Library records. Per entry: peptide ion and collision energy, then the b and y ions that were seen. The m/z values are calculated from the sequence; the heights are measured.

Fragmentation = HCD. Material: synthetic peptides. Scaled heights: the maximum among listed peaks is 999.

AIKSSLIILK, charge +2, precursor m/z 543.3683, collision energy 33
147.113[470] = y1; 185.128[140] = b2; 260.197[410] = y2; 313.223[20] = b3
373.281[180] = y3; 400.255[70] = b4; 451.308[659] = y8 2+; 486.365[80] = y4
507.850[70] = y9 2+; 599.449[40] = y5; 600.372[120] = b6; 686.481[210] = y6
713.456[250] = b7; 773.513[999] = y7; 826.540[130] = b8; 901.608[679] = y8
1014.692[10] = y9

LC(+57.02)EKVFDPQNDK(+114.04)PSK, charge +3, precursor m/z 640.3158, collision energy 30
147.113[150] = y1; 234.145[80] = y2; 274.122[220] = b2; 331.198[539] = y3
401.706[20] = y6 2+; 403.165[120] = b3; 446.715[90] = b7 2+; 495.242[80] = b8 2+
514.262[999] = y8 2+; 531.260[90] = b4; 559.271[60] = b9 2+; 571.775[50] = y9 2+
573.336[320] = y4; 630.328[260] = b5; 688.362[280] = y5; 758.891[40] = y12 2+
777.396[190] = b6; 794.875[30] = b12 2+; 802.405[779] = y6; 823.413[200] = y13 2+
892.423[789] = b7; 903.428[210] = y14 2+; 930.464[110] = y7; 1027.517[290] = y8
1117.535[50] = b9; 1142.544[40] = y9; 1289.612[40] = y10

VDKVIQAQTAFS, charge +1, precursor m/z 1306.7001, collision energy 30
343.198[420] = b3; 442.266[999] = b4; 555.350[649] = b5; 683.409[539] = b6
754.446[579] = b7; 882.504[420] = b8; 983.552[230] = b9; 1054.589[430] = b10
1201.658[260] = b11

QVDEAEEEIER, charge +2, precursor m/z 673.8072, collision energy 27
175.119[140] = y1; 228.134[270] = b2; 304.162[200] = y2; 343.161[50] = b3
417.246[190] = y3; 472.204[50] = b4; 543.241[30] = b5; 546.288[270] = y4
560.244[30] = y9 2+; 672.284[20] = b6; 675.331[559] = y5; 804.373[729] = y6
875.411[739] = y7; 1004.453[210] = y8; 1119.480[999] = y9; 1218.548[60] = y10